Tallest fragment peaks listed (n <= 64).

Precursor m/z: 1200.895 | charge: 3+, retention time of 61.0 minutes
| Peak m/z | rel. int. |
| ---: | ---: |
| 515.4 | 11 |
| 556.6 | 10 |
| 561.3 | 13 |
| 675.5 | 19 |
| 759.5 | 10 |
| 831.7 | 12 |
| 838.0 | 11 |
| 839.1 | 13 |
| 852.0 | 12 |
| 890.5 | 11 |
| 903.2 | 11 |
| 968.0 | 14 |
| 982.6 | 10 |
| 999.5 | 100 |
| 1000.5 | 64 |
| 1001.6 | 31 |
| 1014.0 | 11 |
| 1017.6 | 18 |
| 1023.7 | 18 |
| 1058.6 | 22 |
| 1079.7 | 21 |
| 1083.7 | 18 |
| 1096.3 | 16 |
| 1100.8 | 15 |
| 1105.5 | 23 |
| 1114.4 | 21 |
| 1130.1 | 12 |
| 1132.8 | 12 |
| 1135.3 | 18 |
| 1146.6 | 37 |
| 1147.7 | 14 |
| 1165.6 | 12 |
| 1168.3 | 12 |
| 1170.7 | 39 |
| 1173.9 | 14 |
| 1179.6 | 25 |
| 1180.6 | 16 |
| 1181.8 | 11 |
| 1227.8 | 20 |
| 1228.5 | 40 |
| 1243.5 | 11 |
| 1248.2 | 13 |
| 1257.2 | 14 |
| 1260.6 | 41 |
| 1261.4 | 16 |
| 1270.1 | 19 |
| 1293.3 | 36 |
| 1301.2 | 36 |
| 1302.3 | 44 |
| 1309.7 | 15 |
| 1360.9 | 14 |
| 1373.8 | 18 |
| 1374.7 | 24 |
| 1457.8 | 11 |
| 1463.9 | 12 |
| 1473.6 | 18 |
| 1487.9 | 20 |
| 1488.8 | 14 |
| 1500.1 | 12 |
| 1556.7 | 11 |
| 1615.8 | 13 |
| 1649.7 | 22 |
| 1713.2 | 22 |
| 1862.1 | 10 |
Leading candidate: ADAQQNKFNKDQQSAFYEILNM(ox)PN(deam)LNEEQR
Estimated confidence: less likely, 25%
Lower-ranked matches: ADAQQNKFNKDQQSAFYEILN(deam)M(ox)PNLNEEQR, less likely, 15%; ADAQQNKFNKDQQSAFYEILNM(ox)PNLN(deam)EEQR, less likely, 15%; ADAQQNKFNKDQQ(deam)SAFYEILNM(ox)PNLNEEQR, less likely, 15%
Positional isomers that this scan does not fully resolve.
Observed mass: 3599.663 Da
Labelled peaks (first sequence):
561.3	y4
675.5	y5
1374.7	y11
1487.9	y12
890.5	y14++
999.5	y16++
1228.5	y20++
1017.6	b9
1260.6	b11
838.0	b15++
1114.4	b19++
1170.7	b20++
1227.8	b21++
1301.2	b22++
1463.9	b25++
1649.7	b28++
982.6	y8-H2O
1243.5	y10-H2O or b11-NH3
1488.8	y12 13C

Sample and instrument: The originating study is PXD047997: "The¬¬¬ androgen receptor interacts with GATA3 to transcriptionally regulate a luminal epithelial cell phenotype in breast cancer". Organism of origin: Homo sapiens. Cleaved with trypsin. Acquired on LTQ Orbitrap Velos with CID. MS2 resolution: low (0.5 m/z tolerance).